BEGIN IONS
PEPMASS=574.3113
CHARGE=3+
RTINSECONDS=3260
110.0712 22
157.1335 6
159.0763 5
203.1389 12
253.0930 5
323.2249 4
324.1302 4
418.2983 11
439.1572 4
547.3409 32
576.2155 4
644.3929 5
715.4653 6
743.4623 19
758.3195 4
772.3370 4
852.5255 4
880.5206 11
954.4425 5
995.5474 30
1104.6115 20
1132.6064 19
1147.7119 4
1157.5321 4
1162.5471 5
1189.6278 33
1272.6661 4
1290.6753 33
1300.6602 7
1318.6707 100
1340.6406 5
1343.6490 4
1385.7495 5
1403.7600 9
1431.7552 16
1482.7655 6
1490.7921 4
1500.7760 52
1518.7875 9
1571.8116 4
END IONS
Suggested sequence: [TMTpro]-LEPVHN[Deamidated]HGELSAI
Certainty: very strong, 99%
Lower-ranked matches: none found
Modified residues: a TMTpro tag on the N-terminus and deamidation on N6
Calculated mass: 1719.9116 Da
Mass error: +0.3 ppm
Explained intensity: 88%
Order not fixed by the main ion series: A12-I13
What each peak is: [(1318.6707, "b9"), (1500.7760, "b11-18"), (1189.6278, "b8"), (1290.6753, "a9"), (547.3409, "b2"), (995.5474, "b6"), (110.0712, "imm. H"), (1104.6115, "a7"), (1132.6064, "b7"), (743.4623, "b4"), (1431.7552, "b10"), (203.1389, "y2"), (880.5206, "b5"), (418.2983, "b1"), (1403.7600, "a10"), (1518.7875, "b11"), (1300.6602, "b9-18"), (715.4653, "a4"), (159.0763, "internal-SA"), (253.0930, "internal-HN[Deamidated]"), (644.3929, "b3"), (324.1302, "internal-HGE"), (439.1572, "internal-N[Deamidated]HGE"), (1490.7921, "a11"), (852.5255, "a5"), (1571.8116, "b12-18")]

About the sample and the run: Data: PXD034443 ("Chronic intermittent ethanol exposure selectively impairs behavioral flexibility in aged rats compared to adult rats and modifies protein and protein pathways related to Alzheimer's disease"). Sample from Rattus norvegicus. Experimental condition: material: hippocampus; time: aged (70 weeks old at start); tmt mix: ethanol gavage and water gavage rats; fraction: 14. Peptides were generated by digestion with trypsin. Mass spectrometer: Q Exactive HF.